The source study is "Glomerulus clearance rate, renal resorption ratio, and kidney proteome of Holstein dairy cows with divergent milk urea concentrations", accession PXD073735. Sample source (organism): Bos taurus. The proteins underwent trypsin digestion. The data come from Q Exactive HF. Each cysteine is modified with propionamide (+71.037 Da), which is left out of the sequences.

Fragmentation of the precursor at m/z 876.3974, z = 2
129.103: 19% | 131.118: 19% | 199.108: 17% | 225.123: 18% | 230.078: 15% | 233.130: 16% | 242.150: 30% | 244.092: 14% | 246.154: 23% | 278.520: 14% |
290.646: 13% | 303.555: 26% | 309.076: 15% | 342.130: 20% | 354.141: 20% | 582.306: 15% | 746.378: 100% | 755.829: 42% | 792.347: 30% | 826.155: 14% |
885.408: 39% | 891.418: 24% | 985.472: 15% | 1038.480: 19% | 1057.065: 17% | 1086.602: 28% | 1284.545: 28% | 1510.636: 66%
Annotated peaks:
- 1510.64: y12
- 755.83: y12++
- 242.15: b2
- 792.35: y6
- 1284.55: y10
- 891.42: y7
- 1038.48: y8
- 225.12: b2-NH3
Proposed peptide: IQPEDMFVCDINEK, probability 0.90
Molecular formula: C75H118N18O26S2
Theoretical neutral mass: 1750.7906 Da
Explained intensity: 36%
Bonds covered: 5 of 13
Protein: Methylthioribulose-1-phosphate dehydratase (APIP, Q0VCJ2)
Protein positions: 68-81
Taxon: Bos taurus
Residues whose order the peaks leave open: I1-Q2, P3-E4, D5-M6, C9-K14